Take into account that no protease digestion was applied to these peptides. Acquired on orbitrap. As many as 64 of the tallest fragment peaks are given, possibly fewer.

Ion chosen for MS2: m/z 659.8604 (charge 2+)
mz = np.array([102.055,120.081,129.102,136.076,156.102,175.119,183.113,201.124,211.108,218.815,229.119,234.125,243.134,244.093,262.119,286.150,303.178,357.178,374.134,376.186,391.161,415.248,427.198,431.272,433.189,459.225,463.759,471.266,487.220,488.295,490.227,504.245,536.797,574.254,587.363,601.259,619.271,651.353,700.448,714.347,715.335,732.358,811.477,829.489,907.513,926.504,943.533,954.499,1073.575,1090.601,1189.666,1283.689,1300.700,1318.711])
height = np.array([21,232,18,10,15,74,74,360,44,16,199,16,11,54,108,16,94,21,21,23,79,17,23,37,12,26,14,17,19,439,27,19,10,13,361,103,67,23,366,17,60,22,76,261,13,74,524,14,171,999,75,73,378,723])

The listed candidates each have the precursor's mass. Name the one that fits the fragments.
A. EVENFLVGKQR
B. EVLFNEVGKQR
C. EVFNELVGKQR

Answer: C, EVFNELVGKQR. Matched b and y ions stand at 11 for A, 9 for B and 16 for C.

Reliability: very strong
Peak annotations:
mz,ion
102.055,a1
120.081,F immonium
175.119,y1
201.124,a2
211.108,b2-H2O
229.119,b2
234.125,FN-CO internal
243.134,EL internal
244.093,NE internal
262.119,FN internal
286.150,y2-NH3
303.178,y2
357.178,NEL internal
376.186,b3
391.161,FNE internal
415.248,y7++
431.272,y3
463.759,y8-NH3++
471.266,y4-NH3
488.295,y4
490.227,b4
504.245,FNEL internal
536.797,y9-H2O++
587.363,y5
601.259,b5-H2O
619.271,b5
651.353,precursor-NH3++
700.448,y6
714.347,b6-H2O
715.335,b6-NH3
732.358,b6
811.477,y7-H2O
829.489,y7
926.504,y8-NH3
943.533,y8
1073.575,y9-NH3
1090.601,y9
1189.666,y10
1318.711,precursor